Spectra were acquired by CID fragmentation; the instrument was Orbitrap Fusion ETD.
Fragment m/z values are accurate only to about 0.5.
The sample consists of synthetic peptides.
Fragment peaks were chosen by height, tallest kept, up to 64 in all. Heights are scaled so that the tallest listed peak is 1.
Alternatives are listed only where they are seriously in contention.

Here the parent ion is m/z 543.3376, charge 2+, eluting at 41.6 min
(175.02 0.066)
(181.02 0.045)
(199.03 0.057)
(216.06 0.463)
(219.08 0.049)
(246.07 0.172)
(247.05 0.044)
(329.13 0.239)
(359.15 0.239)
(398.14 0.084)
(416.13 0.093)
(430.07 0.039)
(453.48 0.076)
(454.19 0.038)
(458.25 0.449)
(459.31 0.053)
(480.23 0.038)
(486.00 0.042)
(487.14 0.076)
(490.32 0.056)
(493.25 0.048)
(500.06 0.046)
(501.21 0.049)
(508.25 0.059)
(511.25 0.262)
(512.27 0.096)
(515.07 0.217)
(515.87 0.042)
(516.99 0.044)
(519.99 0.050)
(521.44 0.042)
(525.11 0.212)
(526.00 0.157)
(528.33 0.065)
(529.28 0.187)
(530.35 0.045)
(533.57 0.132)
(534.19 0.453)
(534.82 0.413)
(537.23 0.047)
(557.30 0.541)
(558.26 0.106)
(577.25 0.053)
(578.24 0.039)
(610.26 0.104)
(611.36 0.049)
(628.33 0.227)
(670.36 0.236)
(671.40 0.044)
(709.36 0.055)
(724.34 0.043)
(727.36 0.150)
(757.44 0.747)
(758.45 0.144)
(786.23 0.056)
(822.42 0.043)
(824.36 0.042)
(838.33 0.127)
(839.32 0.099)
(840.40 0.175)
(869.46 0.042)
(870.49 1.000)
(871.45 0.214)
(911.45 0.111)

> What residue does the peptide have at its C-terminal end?
Arginine, R.

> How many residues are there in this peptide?
It contains 10 residues.

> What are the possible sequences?
#1 SQLSLVVIAR 99%

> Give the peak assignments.
y1 (175.02), y2 (246.07), y3 (359.15), y4 (458.25), y5 (557.30), y6 (670.36), y7 (757.44), y8 (870.49), b2 (216.06), b3 (329.13), b4 (416.13), b5 (529.28), b6 (628.33), b7 (727.36), b8 (840.40), b9 (911.45), b2-NH3 (199.03), b4-H2O (398.14), b5-H2O (511.25), b6-H2O (610.26), b7-H2O (709.36), b8-H2O (822.42), a5 (501.21), prec-H2O²⁺ (534.19), y4+i (459.31), b5-H2O+i (512.27), b5+i (530.35), y5+i (558.26), y6+i (671.40), y7+i (758.45), y8+i (871.45)

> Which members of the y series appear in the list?
y1, y2, y3, y4, y5, y6, y7 and y8.